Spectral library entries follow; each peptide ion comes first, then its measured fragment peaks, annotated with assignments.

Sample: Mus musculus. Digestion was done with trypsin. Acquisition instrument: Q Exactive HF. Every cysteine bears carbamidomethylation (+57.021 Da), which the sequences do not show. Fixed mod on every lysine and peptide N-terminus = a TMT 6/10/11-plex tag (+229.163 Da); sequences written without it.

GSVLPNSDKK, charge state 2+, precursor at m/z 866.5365
158.136 <5>,
173.150 <9>,
176.160 <7>,
186.153 <8>,
188.160 <6>,
230.171 <100> [intact tag],
286.189 <16>,
346.229 <16> [a2],
367.271 <13>,
371.279 <26>,
374.224 <55> [b2],
376.276 <22> [y1],
399.273 <31>,
445.298 <49> [a3],
455.282 <7> [b3-18],
472.311 <7>,
473.293 <89> [b3],
558.383 <20> [a4],
569.343 <6>,
573.849 <15> [y6^2],
576.408 <8>,
578.418 <8>,
586.378 <54> [b4],
612.386 <10>,
640.381 <18>,
733.535 <54> [y2],
739.451 <10>,
796.471 <27>,
839.515 <8>,
935.596 <8> [y4],
988.567 <7>,
989.565 <12>,
991.573 <12>,
999.533 <15> [b8],
1146.691 <53> [y6],
1259.775 <9> [y7],
1573.928 <8>,
1574.935 <19>,
1576.941 <17>,
1577.944 <21>
Certainty: high

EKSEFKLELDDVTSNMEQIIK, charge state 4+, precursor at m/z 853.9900
101.072 <8> [Q immonium],
104.053 <9> [M immonium],
110.072 <6>,
120.081 <9> [F immonium],
202.083 <7> [int(SN)],
230.171 <64> [intact tag],
240.098 <8> [int(EQ-18)],
258.109 <6> [int(EQ)],
376.276 <90> [y1],
402.219 <28>,
489.361 <100> [y2],
558.345 <12>,
560.339 <12> [b8^3],
602.445 <40> [y3],
636.376 <22> [b10^3],
671.431 <20>,
674.384 <14>,
674.719 <93> [b11^3],
707.741 <18> [b12^3],
713.478 <16> [y4-17],
718.942 <10> [b6^2],
726.752 <7>,
730.504 <23> [y4],
735.419 <16>,
741.424 <10> [b13^3],
758.425 <6>,
764.432 <9> [y20^4],
775.486 <6> [b7^2],
802.444 <8>,
808.448 <8> [b15^3],
840.005 <18> [b8^2],
859.546 <16> [y5],
896.550 <6> [b9^2],
933.011 <8>,
954.061 <23> [b10^2],
1011.073 <12>,
1011.574 <69> [b11^2],
1061.109 <13> [b12^2],
1102.628 <8> [b13-18^2],
1212.170 <13> [b15^2]
Certainty: fairly high

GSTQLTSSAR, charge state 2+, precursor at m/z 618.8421
101.072 <10> [Q immonium],
112.087 <15> [R-17 immonium],
116.071 <11>,
158.093 <31> [y1-17],
171.077 <11>,
175.119 <72> [y1],
188.159 <9>,
229.130 <16> [y2-17],
230.170 <55> [intact tag],
246.156 <10> [y2],
287.192 <15> [b1],
333.188 <9> [y3],
346.228 <11> [a2],
359.213 <12>,
374.225 <14> [b2],
376.276 <10>,
420.221 <10> [y4],
447.314 <15>,
475.272 <20> [b3],
492.299 <13>,
521.270 <11> [y5],
557.314 <17>,
575.336 <21> [a4],
603.331 <100> [b4],
634.355 <11> [y6],
688.421 <15> [a5],
716.416 <39> [b5],
762.415 <9> [y7],
817.461 <14> [b6],
863.461 <10> [y8],
904.491 <10> [b7],
1007.516 <17>,
1035.525 <11>,
1061.535 <13>,
1063.547 <9>,
1064.547 <12>,
1078.553 <26>,
1079.550 <66>,
1081.560 <39>,
1082.561 <45>
Certainty: high